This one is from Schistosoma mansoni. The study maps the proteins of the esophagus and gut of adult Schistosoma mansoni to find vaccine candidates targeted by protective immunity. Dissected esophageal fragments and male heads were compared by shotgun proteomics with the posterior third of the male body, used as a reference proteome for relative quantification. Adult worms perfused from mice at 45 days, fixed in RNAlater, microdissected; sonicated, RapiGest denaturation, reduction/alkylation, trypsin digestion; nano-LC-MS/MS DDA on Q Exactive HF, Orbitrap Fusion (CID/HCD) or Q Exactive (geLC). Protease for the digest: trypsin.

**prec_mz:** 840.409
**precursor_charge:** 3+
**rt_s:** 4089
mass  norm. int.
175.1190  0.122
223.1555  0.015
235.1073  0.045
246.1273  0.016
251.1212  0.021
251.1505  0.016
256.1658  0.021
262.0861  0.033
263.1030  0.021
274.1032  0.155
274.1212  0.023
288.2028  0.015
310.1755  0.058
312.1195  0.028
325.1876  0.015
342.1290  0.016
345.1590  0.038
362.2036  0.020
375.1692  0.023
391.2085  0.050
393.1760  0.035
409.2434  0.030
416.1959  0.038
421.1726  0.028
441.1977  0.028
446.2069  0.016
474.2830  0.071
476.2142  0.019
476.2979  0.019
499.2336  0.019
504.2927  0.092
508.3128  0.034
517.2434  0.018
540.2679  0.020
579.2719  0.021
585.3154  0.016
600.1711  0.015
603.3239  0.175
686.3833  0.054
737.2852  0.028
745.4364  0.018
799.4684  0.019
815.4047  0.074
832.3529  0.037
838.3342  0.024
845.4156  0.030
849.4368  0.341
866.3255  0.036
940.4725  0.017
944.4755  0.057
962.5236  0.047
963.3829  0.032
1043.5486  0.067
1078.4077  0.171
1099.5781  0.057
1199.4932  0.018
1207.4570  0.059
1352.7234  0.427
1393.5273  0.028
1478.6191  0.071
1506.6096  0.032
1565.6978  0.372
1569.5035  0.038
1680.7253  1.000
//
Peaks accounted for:
| m/z | ion |
|---|---|
| 310.18 | y2 |
| 409.24 | y3 |
| 508.31 | y4 |
| 849.44 | y7 |
| 962.52 | y8 |
| 1099.58 | y9 |
| 1352.72 | y12 |
| 274.10 | b3 |
| 421.17 | b4 |
| 393.18 | a4 |
| 256.17 | IAA internal |
| 325.19 | AVPG internal |
| 342.13 | PED internal |
| 345.16 | C[+57.0215]IA internal |
| 375.17 | TC[+57.0215]I internal |
| 391.21 | PGVH internal |
| 416.20 | C[+57.0215]IAA internal |
| 441.20 | PEDV internal |
| 446.21 | TC[+57.0215]IA internal |
| 504.29 | PGVHI internal |
| 540.27 | PEDVV internal |
Peptide call: SADFMTC[+57.0215]IAAVPGVHIPEDVVYK (confidence 0.90)
Modified residues: carbamidomethylation on C7 | Formula: C113H175N27O34S2 | Bonds covered: 9 of 22 | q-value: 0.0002 | Protein match: GMP synthase (glutamine-hydrolyzing) (G4M0Y0) | Residues: 688-710 | Order not fixed by the main ion series: S1-D3, M5-V11, P12-V14, P17-D19, Y22-K23